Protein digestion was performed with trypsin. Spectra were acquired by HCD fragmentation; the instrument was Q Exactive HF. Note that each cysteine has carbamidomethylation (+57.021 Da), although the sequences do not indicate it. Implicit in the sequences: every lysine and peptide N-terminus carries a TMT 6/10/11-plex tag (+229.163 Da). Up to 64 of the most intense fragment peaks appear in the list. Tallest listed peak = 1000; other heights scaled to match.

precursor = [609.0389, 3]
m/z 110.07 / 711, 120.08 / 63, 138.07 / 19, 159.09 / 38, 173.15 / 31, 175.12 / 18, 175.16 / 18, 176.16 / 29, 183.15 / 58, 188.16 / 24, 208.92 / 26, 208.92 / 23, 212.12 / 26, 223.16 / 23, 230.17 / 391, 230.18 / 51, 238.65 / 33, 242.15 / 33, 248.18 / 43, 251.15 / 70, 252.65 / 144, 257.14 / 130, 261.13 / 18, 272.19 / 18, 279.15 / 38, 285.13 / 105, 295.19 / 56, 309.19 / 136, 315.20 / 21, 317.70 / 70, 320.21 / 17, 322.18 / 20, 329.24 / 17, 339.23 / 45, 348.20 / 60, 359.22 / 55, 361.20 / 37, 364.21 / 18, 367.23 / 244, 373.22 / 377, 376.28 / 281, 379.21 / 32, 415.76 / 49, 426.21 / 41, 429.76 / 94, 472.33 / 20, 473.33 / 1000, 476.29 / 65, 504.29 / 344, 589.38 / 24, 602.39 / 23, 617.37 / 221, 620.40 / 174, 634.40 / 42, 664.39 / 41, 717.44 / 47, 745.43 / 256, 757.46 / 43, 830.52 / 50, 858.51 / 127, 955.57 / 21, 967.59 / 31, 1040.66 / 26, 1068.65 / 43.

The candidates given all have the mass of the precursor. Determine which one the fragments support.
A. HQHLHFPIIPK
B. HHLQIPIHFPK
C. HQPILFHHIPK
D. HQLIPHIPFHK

HHLQIPIHFPK, candidate B. Matched b and y ions: 5 for A, 16 for B, 3 for C and 5 for D.

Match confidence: near certain
Peak assignments:
imm H	110.07
imm F	120.08
internal HL-CO	223.16
cleaved tag	230.17
internal LQ	242.15
internal HL	251.15
b_2²⁺	252.65
internal HF-CO	257.14
internal HF	285.13
b_3²⁺	309.19
a_1	339.23
internal PIH	348.20
b_4-H2O²⁺	364.21
b_1	367.23
b_4²⁺	373.22
y_1	376.28
internal HLQ	379.21
b_5²⁺	429.76
y_2	473.33
a_2	476.29
b_2	504.29
a_3	589.38
y_3-H2O	602.39
b_3	617.37
y_3	620.40
a_4	717.44
b_4	745.43
y_4	757.46
a_5	830.52
b_5	858.51
b_6	955.57
y_6	967.59
a_7	1040.66
b_7	1068.65